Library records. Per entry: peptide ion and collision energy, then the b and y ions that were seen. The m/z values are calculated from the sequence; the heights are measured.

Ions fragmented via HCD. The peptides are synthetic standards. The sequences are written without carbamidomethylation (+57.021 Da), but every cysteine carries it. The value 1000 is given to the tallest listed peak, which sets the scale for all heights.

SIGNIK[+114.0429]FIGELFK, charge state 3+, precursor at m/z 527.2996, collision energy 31
m_z=147.113; intensity=120; id=y1
m_z=201.123; intensity=300; id=b2
m_z=258.145; intensity=30; id=b3
m_z=294.181; intensity=200; id=y2
m_z=353.710; intensity=30; id=y6^2+
m_z=364.208; intensity=10; id=b6^2+
m_z=372.188; intensity=90; id=b4
m_z=407.265; intensity=140; id=y3
m_z=427.245; intensity=20; id=y7^2+
m_z=485.272; intensity=110; id=b5
m_z=536.308; intensity=70; id=y4
m_z=548.313; intensity=190; id=y8^2+
m_z=593.329; intensity=1000; id=y5
m_z=604.856; intensity=250; id=y9^2+
m_z=661.877; intensity=110; id=y10^2+
m_z=690.388; intensity=390; id=y11^2+
m_z=706.413; intensity=460; id=y6
m_z=727.410; intensity=70; id=b6
m_z=746.930; intensity=20; id=y12^2+
m_z=853.482; intensity=790; id=y7
m_z=874.478; intensity=120; id=b7
m_z=1095.620; intensity=200; id=y8
m_z=1208.704; intensity=20; id=y9

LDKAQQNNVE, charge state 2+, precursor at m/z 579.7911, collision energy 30
m_z=148.060; intensity=612; id=y1
m_z=229.118; intensity=275; id=b2
m_z=247.129; intensity=438; id=y2
m_z=399.709; intensity=213; id=b7^2+
m_z=428.250; intensity=275; id=b4
m_z=456.730; intensity=1000; id=b8^2+
m_z=506.265; intensity=513; id=b9^2+
m_z=556.309; intensity=213; id=b5
m_z=603.273; intensity=100; id=y5
m_z=684.367; intensity=238; id=b6
m_z=798.410; intensity=200; id=b7
m_z=912.453; intensity=737; id=b8
m_z=930.464; intensity=100; id=y8
m_z=1011.522; intensity=137; id=b9

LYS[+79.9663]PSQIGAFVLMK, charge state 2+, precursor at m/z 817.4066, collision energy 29
m_z=147.113; intensity=230; id=y1
m_z=277.155; intensity=220; id=b2
m_z=278.153; intensity=250; id=y2
m_z=383.220; intensity=60; id=y7^2+
m_z=391.237; intensity=340; id=y3
m_z=444.153; intensity=570; id=b3
m_z=490.306; intensity=160; id=y4
m_z=503.791; intensity=60; id=y9^2+
m_z=595.834; intensity=240; id=y11^2+
m_z=637.374; intensity=160; id=y5
m_z=679.333; intensity=80; id=y12^2+
m_z=708.411; intensity=90; id=y6
m_z=765.433; intensity=1000; id=y7
m_z=878.517; intensity=560; id=y8
m_z=1006.575; intensity=410; id=y9
m_z=1093.607; intensity=180; id=y10
m_z=1190.660; intensity=750; id=y11
m_z=1357.659; intensity=120; id=y12

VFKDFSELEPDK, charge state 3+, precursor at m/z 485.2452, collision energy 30
m_z=147.113; intensity=210; id=y1
m_z=180.100; intensity=10; id=y3^2+
m_z=245.637; intensity=10; id=b4^2+
m_z=262.140; intensity=140; id=y2
m_z=301.163; intensity=20; id=y5^2+
m_z=359.193; intensity=1000; id=y3
m_z=375.239; intensity=30; id=b3
m_z=488.235; intensity=220; id=y4
m_z=490.266; intensity=390; id=b4
m_z=601.319; intensity=450; id=y5
m_z=637.334; intensity=290; id=b5
m_z=724.366; intensity=130; id=b6
m_z=730.362; intensity=260; id=y6
m_z=817.394; intensity=120; id=y7
m_z=853.409; intensity=270; id=b7
m_z=966.493; intensity=30; id=b8

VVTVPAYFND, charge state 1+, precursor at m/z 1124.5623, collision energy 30
m_z=199.144; intensity=597; id=b2
m_z=248.088; intensity=597; id=y2
m_z=300.192; intensity=821; id=b3
m_z=395.156; intensity=179; id=y3
m_z=399.260; intensity=104; id=b4
m_z=558.219; intensity=164; id=y4
m_z=726.309; intensity=1000; id=y6

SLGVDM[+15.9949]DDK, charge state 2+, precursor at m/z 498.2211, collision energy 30
m_z=147.113; intensity=100; id=y1
m_z=201.123; intensity=300; id=b2
m_z=258.145; intensity=130; id=b3
m_z=262.140; intensity=80; id=y2
m_z=377.167; intensity=40; id=y3
m_z=454.705; intensity=40; id=y8^2+
m_z=524.202; intensity=80; id=y4
m_z=639.229; intensity=230; id=y5
m_z=738.297; intensity=80; id=y6
m_z=795.319; intensity=1000; id=y7

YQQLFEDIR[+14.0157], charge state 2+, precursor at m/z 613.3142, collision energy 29
m_z=189.135; intensity=50; id=y1
m_z=292.129; intensity=500; id=b2
m_z=302.219; intensity=500; id=y2
m_z=347.182; intensity=30; id=y5^2+
m_z=417.246; intensity=70; id=y3
m_z=420.188; intensity=230; id=b3
m_z=467.753; intensity=10; id=y7^2+
m_z=531.783; intensity=20; id=y8^2+
m_z=533.272; intensity=50; id=b4
m_z=546.288; intensity=160; id=y4
m_z=693.357; intensity=520; id=y5
m_z=806.441; intensity=520; id=y6
m_z=934.499; intensity=1000; id=y7
m_z=1062.558; intensity=20; id=y8

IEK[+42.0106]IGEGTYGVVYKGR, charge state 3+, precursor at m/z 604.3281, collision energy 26
m_z=175.119; intensity=10; id=y1
m_z=232.140; intensity=30; id=y2
m_z=243.134; intensity=150; id=b2
m_z=311.687; intensity=40; id=y5^2+
m_z=360.235; intensity=10; id=y3
m_z=389.732; intensity=20; id=y7^2+
m_z=413.239; intensity=370; id=b3
m_z=471.264; intensity=60; id=y8^2+
m_z=523.299; intensity=90; id=y4
m_z=526.324; intensity=60; id=b4
m_z=550.298; intensity=170; id=y10^2+
m_z=595.309; intensity=10; id=b11^2+
m_z=614.820; intensity=80; id=y11^2+
m_z=622.367; intensity=100; id=y5
m_z=643.330; intensity=1000; id=y12^2+
m_z=699.872; intensity=780; id=y13^2+
m_z=712.388; intensity=10; id=b6
m_z=721.436; intensity=10; id=y6
m_z=778.457; intensity=130; id=y7
m_z=784.925; intensity=610; id=y14^2+
m_z=849.446; intensity=190; id=y15^2+
m_z=941.520; intensity=70; id=y8
m_z=1099.589; intensity=40; id=y10
m_z=1285.654; intensity=50; id=y12

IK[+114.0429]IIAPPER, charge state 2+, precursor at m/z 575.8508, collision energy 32
m_z=175.119; intensity=90; id=y1
m_z=356.229; intensity=230; id=b2
m_z=401.214; intensity=30; id=y3
m_z=469.313; intensity=180; id=b3
m_z=498.267; intensity=470; id=y4
m_z=519.309; intensity=100; id=y8^2+
m_z=569.304; intensity=390; id=y5
m_z=582.397; intensity=40; id=b4
m_z=653.434; intensity=70; id=b5
m_z=682.388; intensity=630; id=y6
m_z=795.472; intensity=1000; id=y7
m_z=1037.610; intensity=50; id=y8